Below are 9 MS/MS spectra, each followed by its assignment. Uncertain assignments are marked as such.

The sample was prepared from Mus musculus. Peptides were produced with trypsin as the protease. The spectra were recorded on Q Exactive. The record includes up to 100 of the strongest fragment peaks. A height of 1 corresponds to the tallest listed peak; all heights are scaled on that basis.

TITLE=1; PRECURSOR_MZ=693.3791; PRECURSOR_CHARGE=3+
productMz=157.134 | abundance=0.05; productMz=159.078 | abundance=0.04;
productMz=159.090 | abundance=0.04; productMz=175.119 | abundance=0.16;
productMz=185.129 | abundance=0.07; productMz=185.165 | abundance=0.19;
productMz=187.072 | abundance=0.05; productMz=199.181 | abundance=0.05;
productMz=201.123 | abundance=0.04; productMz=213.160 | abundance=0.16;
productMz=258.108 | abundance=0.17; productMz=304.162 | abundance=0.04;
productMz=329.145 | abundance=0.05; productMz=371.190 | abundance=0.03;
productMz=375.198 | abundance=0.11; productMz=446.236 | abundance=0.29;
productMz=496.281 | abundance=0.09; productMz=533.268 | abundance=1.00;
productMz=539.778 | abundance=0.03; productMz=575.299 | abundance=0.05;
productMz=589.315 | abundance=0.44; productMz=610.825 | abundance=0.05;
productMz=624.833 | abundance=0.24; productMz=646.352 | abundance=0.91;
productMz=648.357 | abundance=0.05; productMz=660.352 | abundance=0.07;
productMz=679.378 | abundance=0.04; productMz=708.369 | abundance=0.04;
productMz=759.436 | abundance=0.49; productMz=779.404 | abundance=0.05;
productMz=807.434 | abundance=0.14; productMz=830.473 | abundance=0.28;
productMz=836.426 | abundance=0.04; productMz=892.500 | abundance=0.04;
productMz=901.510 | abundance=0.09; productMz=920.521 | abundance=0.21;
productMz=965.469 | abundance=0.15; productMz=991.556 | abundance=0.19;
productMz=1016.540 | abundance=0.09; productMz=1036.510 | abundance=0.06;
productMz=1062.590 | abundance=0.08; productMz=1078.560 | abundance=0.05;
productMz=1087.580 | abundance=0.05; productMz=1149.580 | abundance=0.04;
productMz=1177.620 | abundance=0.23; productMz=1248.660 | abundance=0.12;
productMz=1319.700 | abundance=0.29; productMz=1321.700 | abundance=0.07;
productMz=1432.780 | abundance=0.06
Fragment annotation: -
Sequence: no confident match
Observed mass: 2077.115 Da

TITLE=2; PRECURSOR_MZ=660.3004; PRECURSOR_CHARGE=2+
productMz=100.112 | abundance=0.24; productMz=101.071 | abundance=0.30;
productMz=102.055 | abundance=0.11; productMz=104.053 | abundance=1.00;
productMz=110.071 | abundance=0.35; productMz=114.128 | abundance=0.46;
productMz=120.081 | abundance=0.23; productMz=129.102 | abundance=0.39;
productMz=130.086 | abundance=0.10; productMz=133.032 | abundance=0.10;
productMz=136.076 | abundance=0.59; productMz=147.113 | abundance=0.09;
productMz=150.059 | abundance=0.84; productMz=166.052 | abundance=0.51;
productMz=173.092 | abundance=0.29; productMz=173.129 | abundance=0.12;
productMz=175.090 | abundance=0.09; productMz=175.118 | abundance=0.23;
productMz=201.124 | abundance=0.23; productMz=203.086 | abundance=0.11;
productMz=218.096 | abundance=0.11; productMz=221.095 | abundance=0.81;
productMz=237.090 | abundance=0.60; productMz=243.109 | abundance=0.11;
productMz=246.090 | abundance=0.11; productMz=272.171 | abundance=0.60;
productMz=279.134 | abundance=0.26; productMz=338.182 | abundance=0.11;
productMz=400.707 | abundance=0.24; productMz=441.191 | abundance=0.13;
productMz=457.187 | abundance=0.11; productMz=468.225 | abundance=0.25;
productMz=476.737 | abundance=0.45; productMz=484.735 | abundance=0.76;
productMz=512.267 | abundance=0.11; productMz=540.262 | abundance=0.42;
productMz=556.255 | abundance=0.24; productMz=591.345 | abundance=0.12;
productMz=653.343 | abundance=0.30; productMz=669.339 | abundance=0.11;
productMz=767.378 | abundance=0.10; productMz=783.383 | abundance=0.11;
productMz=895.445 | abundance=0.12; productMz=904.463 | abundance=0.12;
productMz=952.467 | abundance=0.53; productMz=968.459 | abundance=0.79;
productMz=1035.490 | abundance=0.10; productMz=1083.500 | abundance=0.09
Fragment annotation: y1 +M(ox) 166.052; y2 +A 237.090; b2 +AM 203.086; b4 +TH 441.191; b5 +V 540.262; b6 +I 653.343; b8 +NQ 895.445; b9 +G 952.467; b9++ 476.737; b10 +M 1083.500; y1-CH4SO 102.055; y2-CH4SO 173.092; b9-NH3++ 468.225; a2 175.090; a5 512.267; internal THV 338.182; immonium Q 101.071; immonium M 104.053; immonium H 110.071
Sequence: AMTHVINQGMAM(ox), 80%; AMTHVINQGM(ox)AM, 15%
Localization is not certain.
Observed mass: 1318.586 Da

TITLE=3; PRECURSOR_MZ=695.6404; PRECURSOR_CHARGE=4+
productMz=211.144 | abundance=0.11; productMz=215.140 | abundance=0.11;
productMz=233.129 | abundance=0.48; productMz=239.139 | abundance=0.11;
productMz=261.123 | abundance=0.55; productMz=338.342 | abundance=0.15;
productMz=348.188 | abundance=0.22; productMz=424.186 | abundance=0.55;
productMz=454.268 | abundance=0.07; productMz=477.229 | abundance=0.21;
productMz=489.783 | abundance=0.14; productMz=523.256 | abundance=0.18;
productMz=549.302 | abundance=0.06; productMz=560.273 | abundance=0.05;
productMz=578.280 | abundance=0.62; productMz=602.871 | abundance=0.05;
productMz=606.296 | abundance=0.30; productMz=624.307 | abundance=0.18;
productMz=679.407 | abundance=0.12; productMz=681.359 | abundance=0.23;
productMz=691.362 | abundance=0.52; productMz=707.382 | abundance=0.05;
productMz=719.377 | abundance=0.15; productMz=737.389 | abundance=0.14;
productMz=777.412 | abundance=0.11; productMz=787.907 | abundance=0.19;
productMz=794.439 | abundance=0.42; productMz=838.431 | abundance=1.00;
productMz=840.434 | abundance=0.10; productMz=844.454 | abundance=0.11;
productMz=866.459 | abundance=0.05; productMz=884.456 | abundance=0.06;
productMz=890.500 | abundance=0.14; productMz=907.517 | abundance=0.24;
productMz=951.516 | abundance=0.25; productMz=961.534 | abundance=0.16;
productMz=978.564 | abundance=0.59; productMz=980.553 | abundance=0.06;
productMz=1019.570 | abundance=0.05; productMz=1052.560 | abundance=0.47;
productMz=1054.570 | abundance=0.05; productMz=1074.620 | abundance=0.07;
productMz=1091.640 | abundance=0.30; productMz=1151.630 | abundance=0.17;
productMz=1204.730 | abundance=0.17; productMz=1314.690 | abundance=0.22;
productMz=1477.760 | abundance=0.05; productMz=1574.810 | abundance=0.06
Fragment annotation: y3 +SNK 348.188; y4 +E 477.229; y5 +T 578.280; y6 +L 691.362; y7 +F 838.431; y8 +I 951.516; y9 +T 1052.560; y10 +V 1151.630; y11 +Y 1314.690; y12 +Y 1477.760; y13 +P 1574.810; y13++ 787.907; y14++ +L 844.454; b7 681.359; b8 +L 794.439; b9 +L 907.517; b10 +A 978.564; b11 +I 1091.640; b12 +L 1204.730; y5-H2O 560.273; b6-NH3 549.302; b8-NH3 777.412; b9-NH3 890.500; b10-NH3 961.534; b11-NH3 1074.620; internal PL 211.144; internal TI 215.140; internal PY-CO 233.129; internal PY 261.123; internal PYY 424.186; internal PYYV 523.256; internal PYYVT 624.307; internal PYYVTI 737.389
Sequence: GPLNAIDLLAILPYYVTIFLTESNK via the M+1 peak, 99%
Chemical formula: C132H208N28O37 | Calculated mass: 2777.5255 Da | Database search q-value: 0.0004 | Protein's organism: Mus musculus | Observed mass: 2778.532 Da (M+1 peak)

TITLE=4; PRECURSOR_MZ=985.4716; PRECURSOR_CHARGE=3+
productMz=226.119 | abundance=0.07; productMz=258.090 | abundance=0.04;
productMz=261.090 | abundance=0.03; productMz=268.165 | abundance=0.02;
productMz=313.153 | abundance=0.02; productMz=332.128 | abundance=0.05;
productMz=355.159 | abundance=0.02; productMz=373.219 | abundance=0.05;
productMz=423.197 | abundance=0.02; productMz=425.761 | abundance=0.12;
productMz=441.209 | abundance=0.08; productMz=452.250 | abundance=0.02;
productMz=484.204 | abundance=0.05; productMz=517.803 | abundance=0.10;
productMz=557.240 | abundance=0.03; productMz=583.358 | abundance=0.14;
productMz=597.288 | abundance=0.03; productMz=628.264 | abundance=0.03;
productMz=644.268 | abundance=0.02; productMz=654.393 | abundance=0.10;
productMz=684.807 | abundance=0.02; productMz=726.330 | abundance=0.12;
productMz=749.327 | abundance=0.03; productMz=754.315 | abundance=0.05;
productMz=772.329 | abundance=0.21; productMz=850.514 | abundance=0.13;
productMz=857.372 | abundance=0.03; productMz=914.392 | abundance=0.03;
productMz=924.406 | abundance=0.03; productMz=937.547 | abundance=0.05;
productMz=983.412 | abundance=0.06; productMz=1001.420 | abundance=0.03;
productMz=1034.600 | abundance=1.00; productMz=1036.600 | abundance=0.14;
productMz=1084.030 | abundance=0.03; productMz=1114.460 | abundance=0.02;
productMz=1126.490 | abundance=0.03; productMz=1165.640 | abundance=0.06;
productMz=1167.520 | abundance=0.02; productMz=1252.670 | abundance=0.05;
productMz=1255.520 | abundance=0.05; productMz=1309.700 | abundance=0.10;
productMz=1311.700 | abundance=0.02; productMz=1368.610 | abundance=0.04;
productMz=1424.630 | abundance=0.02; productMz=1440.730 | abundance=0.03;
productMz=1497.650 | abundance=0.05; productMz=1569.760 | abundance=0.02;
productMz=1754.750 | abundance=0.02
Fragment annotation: y3 +PTR 373.219; y5 +PL 583.358; y6 +A 654.393; y8 +PV 850.514; y8++ 425.761; y9 +S 937.547; y10 +P 1034.600; y10++ 517.803; y11 +M 1165.640; y12 +S 1252.670; y13 +G 1309.700; b2 +EM 261.090; b3 +A 332.128; b5 +PQ 557.240; b6 +S 644.268; b7 +Q 772.329; b10 +PQE 1126.490; b11 +E 1255.520; b12 +L 1368.610; b13 +E 1497.650; b7-H2O 754.315; internal PQ 226.119; internal PVA 268.165; internal PQS 313.153; internal PQE 355.159; internal PQSQ 441.209; internal PSPVA 452.250; internal PQEE 484.204; internal PQEEL 597.288; internal PQEELE 726.330
Sequence: EMAPQSQPQEELEM(ox)GSMPSPVAPLPTR via the M+1 peak, 90%
Chemical formula: C124H201N33O44S3 | Calculated mass: 2952.3667 Da | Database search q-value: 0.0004 | Protein's organism: Mus musculus | Observed mass: 2953.393 Da (M+1 peak)

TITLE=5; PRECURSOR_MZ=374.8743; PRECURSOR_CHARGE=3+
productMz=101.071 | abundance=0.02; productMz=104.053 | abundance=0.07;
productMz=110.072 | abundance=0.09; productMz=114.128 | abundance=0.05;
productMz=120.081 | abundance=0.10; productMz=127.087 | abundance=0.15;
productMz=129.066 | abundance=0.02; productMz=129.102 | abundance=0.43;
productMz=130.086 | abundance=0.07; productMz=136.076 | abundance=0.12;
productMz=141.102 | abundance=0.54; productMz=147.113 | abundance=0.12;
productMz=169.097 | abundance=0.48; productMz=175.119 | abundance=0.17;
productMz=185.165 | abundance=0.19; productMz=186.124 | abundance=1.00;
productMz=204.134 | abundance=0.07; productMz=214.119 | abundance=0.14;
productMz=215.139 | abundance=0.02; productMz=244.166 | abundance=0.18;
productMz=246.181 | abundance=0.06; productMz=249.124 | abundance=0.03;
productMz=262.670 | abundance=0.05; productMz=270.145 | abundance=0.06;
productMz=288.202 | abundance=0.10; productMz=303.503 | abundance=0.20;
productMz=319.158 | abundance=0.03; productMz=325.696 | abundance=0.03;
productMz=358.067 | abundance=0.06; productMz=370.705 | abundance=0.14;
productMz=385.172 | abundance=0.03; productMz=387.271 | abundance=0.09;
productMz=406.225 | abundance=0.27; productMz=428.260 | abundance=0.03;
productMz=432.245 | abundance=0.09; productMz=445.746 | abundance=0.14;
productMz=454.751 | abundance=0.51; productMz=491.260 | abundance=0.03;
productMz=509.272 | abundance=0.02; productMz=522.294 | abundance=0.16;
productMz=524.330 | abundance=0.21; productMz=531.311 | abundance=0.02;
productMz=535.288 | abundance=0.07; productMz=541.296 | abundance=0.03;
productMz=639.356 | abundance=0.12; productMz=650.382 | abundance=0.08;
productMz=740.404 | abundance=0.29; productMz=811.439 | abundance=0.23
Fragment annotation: y1 +R 175.119; y2 +I 288.202; y3 +V 387.271; y4 +H 524.330; y4++ 262.670; y5 +D 639.356; y6 +T 740.404; y6++ 370.705; y7 +A 811.439; y7++ 406.225; y8++ +P 454.751; y8+++ 303.503; b2 +NV 214.119; y8-H2O++ 445.746; a2 186.124; internal PA-CO 141.102; internal PA 169.097; internal PAT 270.145; internal PATD 385.172; immonium H 110.072
Sequence: NVPATDHVIR via the M+1 peak, 99%
Chemical formula: C48H80N16O15 | Calculated mass: 1120.5989 Da | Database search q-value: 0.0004 | Protein's organism: Mus musculus | Observed mass: 1121.601 Da (M+1 peak)

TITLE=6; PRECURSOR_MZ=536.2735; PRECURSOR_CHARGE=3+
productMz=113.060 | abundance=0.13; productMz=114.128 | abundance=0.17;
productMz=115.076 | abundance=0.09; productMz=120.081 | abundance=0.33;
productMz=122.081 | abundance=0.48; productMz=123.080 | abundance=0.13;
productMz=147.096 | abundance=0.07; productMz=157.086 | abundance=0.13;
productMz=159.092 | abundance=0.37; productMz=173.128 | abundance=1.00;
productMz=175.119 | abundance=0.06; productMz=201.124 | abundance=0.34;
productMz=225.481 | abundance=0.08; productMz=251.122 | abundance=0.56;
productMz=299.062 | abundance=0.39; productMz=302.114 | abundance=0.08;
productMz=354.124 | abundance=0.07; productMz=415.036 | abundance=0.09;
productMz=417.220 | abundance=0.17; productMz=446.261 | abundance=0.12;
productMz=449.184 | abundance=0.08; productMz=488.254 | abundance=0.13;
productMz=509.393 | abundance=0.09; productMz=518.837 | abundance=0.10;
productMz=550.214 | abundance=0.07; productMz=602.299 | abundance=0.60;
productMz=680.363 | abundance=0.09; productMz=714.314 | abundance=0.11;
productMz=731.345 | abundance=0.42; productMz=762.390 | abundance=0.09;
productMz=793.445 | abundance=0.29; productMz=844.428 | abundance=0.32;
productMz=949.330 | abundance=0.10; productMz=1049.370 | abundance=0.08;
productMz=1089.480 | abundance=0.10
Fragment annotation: y1 +R 175.119; y3 +QN 417.220; y4 +A 488.254; y5 +N 602.299; y6 +E 731.345; y7 +L 844.428; b2 +SL 201.124; b6 762.390; y6-NH3 714.314; a2 173.128; internal DW 302.114; internal FDW 449.184; immonium F 120.081; immonium W 159.092
Sequence: SLFDWLLENAQNR via the M+1 peak, 99%
Chemical formula: C72H108N20O22 | Calculated mass: 1604.7947 Da | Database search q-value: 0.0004 | Protein's organism: Mus musculus | Observed mass: 1605.799 Da (M+1 peak)

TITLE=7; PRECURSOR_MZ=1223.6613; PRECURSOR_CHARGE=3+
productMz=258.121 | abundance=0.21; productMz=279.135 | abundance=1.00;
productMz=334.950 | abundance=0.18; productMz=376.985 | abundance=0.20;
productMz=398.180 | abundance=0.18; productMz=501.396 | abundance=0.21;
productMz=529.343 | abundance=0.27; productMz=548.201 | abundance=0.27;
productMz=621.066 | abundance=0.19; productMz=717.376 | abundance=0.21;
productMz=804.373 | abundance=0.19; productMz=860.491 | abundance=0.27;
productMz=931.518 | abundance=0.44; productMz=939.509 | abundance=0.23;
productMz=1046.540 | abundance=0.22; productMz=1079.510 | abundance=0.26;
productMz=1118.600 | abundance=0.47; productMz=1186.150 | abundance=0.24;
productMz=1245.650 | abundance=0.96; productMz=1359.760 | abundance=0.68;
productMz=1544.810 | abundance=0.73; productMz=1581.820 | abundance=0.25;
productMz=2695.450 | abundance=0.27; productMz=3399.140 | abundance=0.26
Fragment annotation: y4 529.343; y7 +ETT 860.491; y8 +A 931.518; y10 +QW 1245.650; y12 +WI 1544.810
Sequence: LETALSELVANAELLEELLAWIQWAETTLIQR via the M+2 peak, 55%; something else, 45%
Observed mass: 3667.962 Da (M+2 peak)

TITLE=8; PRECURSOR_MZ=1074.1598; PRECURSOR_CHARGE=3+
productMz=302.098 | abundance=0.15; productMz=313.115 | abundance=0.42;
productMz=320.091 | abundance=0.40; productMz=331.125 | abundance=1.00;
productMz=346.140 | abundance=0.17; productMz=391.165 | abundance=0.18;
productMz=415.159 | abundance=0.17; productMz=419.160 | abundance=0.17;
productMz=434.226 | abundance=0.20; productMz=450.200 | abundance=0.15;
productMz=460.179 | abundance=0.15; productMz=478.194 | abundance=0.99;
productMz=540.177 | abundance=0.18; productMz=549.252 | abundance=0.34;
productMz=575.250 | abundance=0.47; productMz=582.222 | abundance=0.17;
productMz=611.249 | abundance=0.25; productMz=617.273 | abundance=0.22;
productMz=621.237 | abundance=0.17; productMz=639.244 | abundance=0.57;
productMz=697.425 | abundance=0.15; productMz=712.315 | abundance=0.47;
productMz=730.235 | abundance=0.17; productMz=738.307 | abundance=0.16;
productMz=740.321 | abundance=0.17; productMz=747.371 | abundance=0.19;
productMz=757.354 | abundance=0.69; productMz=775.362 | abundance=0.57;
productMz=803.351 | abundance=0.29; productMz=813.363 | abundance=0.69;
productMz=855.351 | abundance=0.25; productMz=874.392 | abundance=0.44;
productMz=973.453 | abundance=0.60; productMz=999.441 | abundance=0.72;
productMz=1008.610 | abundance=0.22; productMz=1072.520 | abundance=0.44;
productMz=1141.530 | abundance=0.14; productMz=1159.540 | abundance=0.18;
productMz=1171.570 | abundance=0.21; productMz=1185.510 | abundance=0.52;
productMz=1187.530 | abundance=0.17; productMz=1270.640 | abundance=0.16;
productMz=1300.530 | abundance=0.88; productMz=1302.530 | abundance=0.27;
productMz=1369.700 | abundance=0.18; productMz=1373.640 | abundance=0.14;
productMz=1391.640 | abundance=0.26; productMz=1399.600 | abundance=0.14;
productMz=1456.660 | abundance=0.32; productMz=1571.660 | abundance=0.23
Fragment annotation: y8 855.351; b3 +DSQ 331.125; b4 +F 478.194; b5 +P 575.250; b7 +SI 775.362; b12 1391.640; b3-H2O 313.115; b4-H2O 460.179; b7-H2O 757.354; b11-H2O 1187.530; b12-H2O 1373.640; a4 450.200; a7 747.371; internal GDM(ox) 320.091; internal GDM(ox)V 419.160; internal PDAFW 617.273; internal PDAFWW 803.351
Sequence: DSQFPSIPDAFWWAVVSMTTVGYGDM(ox)VPT, 50%; DSQFPSIPDAFWWAVVSM(ox)TTVGYGDMVPT, 5%; something else, 45%
Localization is not certain.
Observed mass: 3219.458 Da

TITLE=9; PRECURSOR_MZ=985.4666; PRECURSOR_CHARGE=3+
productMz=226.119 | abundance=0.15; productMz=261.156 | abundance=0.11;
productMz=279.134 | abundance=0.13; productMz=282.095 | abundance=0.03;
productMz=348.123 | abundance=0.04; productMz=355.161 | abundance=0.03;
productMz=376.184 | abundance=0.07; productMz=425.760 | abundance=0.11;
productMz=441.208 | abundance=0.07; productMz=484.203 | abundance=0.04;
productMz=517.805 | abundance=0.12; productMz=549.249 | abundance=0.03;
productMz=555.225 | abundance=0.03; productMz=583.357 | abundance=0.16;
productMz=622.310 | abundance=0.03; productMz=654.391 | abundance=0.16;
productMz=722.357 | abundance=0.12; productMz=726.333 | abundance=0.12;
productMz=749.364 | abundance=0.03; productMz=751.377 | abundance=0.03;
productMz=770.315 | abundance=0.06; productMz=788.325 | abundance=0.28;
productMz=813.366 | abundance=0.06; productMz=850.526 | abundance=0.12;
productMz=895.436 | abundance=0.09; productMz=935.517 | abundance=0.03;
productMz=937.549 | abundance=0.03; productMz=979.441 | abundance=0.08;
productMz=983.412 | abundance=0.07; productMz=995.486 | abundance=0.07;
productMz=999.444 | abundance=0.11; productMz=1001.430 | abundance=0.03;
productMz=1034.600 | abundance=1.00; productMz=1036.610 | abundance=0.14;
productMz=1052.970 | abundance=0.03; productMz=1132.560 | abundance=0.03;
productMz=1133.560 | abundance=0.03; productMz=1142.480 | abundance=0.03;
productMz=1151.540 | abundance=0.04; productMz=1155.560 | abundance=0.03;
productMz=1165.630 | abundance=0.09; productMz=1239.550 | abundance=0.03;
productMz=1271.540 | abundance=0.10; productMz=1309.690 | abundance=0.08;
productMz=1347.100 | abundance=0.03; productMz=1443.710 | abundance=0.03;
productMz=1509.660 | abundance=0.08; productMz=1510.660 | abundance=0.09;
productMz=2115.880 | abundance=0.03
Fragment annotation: y5 583.357; y6 +A 654.391; y8 +PV 850.526; y8++ 425.760; y9 +S 937.549; y10 +P 1034.600; y10++ 517.805; y11 +M 1165.630; y13 +GS 1309.690; b3 +EM(ox)A 348.123; b7 788.325; b10 +PQE 1142.480; b5-H2O 555.225; b7-H2O 770.315; internal PQ 226.119; internal PQE 355.161; internal PQSQ 441.208; internal PQEE 484.203; internal PQEELE 726.333
Sequence: EM(ox)APQSQPQEELEMGSMPSPVAPLPTR via the M+1 peak, 90%
Chemical formula: C124H201N33O44S3 | Calculated mass: 2952.3667 Da | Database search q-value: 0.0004 | Protein's organism: Mus musculus | Observed mass: 2953.378 Da (M+1 peak)